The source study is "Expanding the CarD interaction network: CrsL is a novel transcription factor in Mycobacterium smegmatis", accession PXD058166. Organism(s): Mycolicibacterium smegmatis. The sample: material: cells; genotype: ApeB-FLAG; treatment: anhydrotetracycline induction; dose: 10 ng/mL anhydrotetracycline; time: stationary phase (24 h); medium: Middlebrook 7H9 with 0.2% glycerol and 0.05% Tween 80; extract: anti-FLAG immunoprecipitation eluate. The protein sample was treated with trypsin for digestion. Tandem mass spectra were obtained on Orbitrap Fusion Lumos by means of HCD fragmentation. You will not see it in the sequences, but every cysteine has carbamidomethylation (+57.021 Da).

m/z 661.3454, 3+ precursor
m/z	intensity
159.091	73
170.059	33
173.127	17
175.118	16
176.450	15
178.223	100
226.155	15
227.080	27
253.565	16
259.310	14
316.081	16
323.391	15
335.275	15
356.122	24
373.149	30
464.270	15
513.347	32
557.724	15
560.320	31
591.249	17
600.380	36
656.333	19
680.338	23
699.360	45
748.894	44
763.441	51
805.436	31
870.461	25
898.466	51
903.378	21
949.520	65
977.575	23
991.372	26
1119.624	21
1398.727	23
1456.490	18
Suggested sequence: WGELVYDGLWYSPLKR
Posterior probability: 99%
Formula: C96H136N22O24
Theoretical neutral mass: 1981.0098 Da
Mass error: +2.3 ppm
Intensity explained: 50%
Backbone bonds with an ion: 10 of 15
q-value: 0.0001
Organism: Mycolicibacterium smegmatis
Order taken from the database: G2-E3, Y6-D7, G8-L9, P13-K15
Explained peaks:
W immonium	159.091
y1+	175.118
b3+	373.149
y4+	513.347
y9++	560.320
y5+	600.380
y11++	699.360
y12++	748.894
y6+	763.441
y13++	805.436
y15++	898.466
y7+	949.520
y9+	1119.624